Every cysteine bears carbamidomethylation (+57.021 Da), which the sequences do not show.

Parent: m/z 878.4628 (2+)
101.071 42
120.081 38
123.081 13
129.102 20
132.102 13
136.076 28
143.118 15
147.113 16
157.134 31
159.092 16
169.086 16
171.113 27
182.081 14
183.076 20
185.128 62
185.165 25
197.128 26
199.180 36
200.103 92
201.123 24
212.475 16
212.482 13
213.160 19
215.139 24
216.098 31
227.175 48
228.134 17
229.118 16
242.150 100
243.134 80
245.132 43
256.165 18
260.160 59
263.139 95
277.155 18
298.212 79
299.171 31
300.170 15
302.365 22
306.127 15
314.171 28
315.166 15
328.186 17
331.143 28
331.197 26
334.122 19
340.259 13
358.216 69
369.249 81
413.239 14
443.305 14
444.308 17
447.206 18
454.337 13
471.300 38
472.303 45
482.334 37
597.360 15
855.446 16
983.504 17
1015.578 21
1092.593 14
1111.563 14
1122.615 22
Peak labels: {"132.102": "y(1)+", "260.160": "y(2)+", "331.197": "y(3)+", "185.128": "b(2)+", "298.212": "b(3)+", "369.249": "b(4)+", "482.334": "b(5)+", "597.360": "b(6)+", "855.446": "b(8)+", "983.504": "b(9)+", "1111.563": "b(10)+", "242.150": "y(2)-H2O+", "243.134": "y(2)-NH3+", "314.171": "y(3)-NH3+", "413.239": "y(4)-NH3+", "157.134": "a(2)+", "454.337": "a(5)+", "299.171": "QVA internal", "315.166": "SQV internal", "101.071": "imm. Q"}
Proposed peptide: ALLALDEEQQSQVAQL
Assignment confidence: 0.99
PTMs: none; Formula: C75H126N20O28; Calculated mass: 1754.9050 Da; Precursor error: +3.4 ppm; Matched intensity: 40%; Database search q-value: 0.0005; Neutral mass: 1754.911 Da

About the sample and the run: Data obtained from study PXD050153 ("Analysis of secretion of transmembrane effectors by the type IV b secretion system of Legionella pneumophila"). This sample is of Legionella pneumophila origin. Enzymatic digestion was performed using trypsin. Acquisition: HCD on Q Exactive.